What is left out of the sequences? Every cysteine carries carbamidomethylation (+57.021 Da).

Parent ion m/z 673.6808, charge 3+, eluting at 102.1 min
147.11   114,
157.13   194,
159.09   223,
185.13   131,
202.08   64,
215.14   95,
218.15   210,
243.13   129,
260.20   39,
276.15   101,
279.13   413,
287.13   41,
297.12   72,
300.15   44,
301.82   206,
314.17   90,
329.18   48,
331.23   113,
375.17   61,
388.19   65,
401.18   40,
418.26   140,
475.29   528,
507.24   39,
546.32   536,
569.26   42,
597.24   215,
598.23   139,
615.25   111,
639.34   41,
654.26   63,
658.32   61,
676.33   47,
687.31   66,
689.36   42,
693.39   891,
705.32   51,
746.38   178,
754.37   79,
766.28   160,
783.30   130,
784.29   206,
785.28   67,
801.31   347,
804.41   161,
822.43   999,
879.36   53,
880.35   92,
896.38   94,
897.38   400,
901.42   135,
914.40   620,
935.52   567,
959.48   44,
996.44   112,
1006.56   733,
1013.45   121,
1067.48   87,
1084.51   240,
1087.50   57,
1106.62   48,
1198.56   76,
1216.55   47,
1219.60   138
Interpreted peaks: y1 = 147.11, y2 = 218.15, y3 = 331.23, y4 = 418.26, y5 = 475.29, y6 = 546.32, y7 = 693.39, y8 = 822.43, y9 = 935.52, y10 = 1006.56, b5 = 615.25, b8 = 914.40, b10 = 1084.51, b3-H2O = 297.12, b5-H2O = 597.24, b6-H2O = 654.26, b7-H2O = 783.30, b7-NH3 = 784.29, b8-NH3 = 897.38, b9-NH3 = 996.44, b10-NH3 = 1067.48, a3 = 287.13, int. AL-CO = 157.13, int. AL = 185.13, int. EL-CO = 215.14, int. EL = 243.13, int. GEL = 300.15, int. ALE = 314.17, int. AGSL = 329.18, immonium W = 159.09
ID: EGQNWGELVALEFAGSLAK
Chance of being right: 99%
Not ruled out: none close
Modifications: none; Elemental formula: C91H139N23O29; Calculated mass: 2018.0109 Da; Bond coverage: 12 of 18; Source protein: N-acetyltransferase domain-containing protein (SMACR_01558, A0A8S9A1J8); Order taken from the database: E1-W5, G6-L8

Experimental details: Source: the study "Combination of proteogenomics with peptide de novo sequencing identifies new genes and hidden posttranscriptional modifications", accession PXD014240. Sample origin: Sordaria macrospora. The sample: strain: R19027 (wild type); genotype: wild type; genome: PRJNA391581; material: mycelium; time: 7 days; medium: BMM liquid medium; method: trypsin digestion, pH 8. enzyme=trypsin.